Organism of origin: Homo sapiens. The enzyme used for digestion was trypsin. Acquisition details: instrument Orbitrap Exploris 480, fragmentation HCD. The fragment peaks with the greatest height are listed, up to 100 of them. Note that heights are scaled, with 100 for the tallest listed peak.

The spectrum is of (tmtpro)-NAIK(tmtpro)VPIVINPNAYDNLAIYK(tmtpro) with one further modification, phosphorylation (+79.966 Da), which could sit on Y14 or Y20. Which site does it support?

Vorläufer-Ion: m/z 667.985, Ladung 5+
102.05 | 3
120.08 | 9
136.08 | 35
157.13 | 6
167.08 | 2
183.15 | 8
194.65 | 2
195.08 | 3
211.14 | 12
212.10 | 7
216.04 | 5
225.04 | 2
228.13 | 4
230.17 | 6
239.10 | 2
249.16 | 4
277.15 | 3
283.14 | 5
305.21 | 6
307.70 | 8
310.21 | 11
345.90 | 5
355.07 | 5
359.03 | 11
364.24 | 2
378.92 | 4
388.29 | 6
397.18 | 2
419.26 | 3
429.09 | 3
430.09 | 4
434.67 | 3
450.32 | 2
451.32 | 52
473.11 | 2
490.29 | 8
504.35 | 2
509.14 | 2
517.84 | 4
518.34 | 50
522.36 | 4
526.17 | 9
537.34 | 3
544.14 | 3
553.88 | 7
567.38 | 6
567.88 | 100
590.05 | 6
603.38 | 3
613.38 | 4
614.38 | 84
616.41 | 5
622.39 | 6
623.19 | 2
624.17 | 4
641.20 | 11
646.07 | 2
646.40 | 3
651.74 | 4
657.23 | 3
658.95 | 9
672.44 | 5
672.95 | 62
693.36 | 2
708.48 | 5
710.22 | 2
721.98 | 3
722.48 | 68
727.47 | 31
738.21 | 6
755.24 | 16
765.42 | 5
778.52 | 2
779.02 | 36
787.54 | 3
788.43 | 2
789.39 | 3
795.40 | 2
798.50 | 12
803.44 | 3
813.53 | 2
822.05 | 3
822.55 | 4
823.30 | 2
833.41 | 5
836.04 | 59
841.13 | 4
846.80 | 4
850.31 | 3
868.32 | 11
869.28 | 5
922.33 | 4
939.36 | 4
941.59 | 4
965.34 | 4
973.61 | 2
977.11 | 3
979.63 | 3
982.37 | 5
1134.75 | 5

Take y2 at 614.38, y3 at 727.47 and y4 at 798.50: this evidence fits Y14 and not Y20. Y14 is the site: (tmtpro)-NAIK(tmtpro)VPIVINPNAY(ph)DNLAIYK(tmtpro).

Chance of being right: 0.99
Fragment matches: 136.08: imm Y, 183.15: internal-PI-CO, 211.14: internal-PI, 212.10: internal-NP, 216.04: imm Y(ph), 228.13: internal-IN, 249.16: internal-IY-CO, 277.15: internal-IY, 283.14: internal-PNA, 305.21: intact tag, 307.70: y2^2, 310.21: internal-VPI, 364.24: y3^2, 397.18: internal-NPNA, 419.26: b1, 451.32: y1, 473.11: internal-Y(ph)DN, 490.29: b2, 518.34: b4^2, 526.17: internal-PNAY(ph), 537.34: internal-PIVIN, 544.14: internal-NAY(ph)D, 567.88: b5^2, 603.38: b3, 614.38: y2, 616.41: b6^2, 641.20: internal-PNAY(ph)D, 672.95: b7^2, 722.48: b8^2, 727.47: y3, 755.24: internal-PNAY(ph)DN, 779.02: b9^2, 798.50: y4, 833.41: y11^2, 836.04: b10^2, 941.59: b12^2, 977.11: b13^2, 1134.75: b5